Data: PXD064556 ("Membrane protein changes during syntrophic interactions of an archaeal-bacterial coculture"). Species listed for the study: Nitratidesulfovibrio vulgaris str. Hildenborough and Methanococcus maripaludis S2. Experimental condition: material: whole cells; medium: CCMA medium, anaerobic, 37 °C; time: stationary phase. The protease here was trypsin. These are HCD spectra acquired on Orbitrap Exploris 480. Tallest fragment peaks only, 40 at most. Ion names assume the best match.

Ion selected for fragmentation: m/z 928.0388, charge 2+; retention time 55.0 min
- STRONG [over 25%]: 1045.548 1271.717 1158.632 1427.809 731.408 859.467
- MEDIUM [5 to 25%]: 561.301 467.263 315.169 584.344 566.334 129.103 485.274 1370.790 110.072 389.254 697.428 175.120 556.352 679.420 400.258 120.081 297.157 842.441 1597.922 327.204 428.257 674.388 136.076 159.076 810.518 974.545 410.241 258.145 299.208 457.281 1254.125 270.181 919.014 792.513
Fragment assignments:
175.120,y1 +R
389.254,y3 +TL
561.301,y5 +GD
674.388,y6 +I
731.408,y7 +G
859.467,y8 +Q
1045.548,y9 +W
1158.632,y10 +L
1271.717,y11 +L
1370.790,y12 +V
1427.809,y13 +G
1597.922,y15 +GL
159.076,b2 +SA
258.145,b3 +V
315.169,b4 +G
428.257,b5 +L
485.274,b6 +G
584.344,b7 +V
697.428,b8 +L
810.518,b9 +L
842.441,y8-NH3
297.157,b4-H2O
410.241,b5-H2O
467.263,b6-H2O
566.334,b7-H2O
679.420,b8-H2O
400.258,a5
457.281,a6
556.352,a7
270.181,internal VGL
327.204,internal VGLG
Peptide candidates:
1. SAVGLGVLLWQGIGDTLR (prob. 90%)
Mods: none | Chemical formula: C84H139N23O24 | Calculated mass: 1854.0363 Da | Precursor mass error: +14.4 ppm | Explained intensity: 90% | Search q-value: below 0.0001 | Protein match: 4-hydroxy-3-methylbut-2-en-1-yl diphosphate synthase (flavodoxin) (ispG, Q72CD9) | Protein's organism: Nitratidesulfovibrio vulgaris | Neutral mass: 1854.063 Da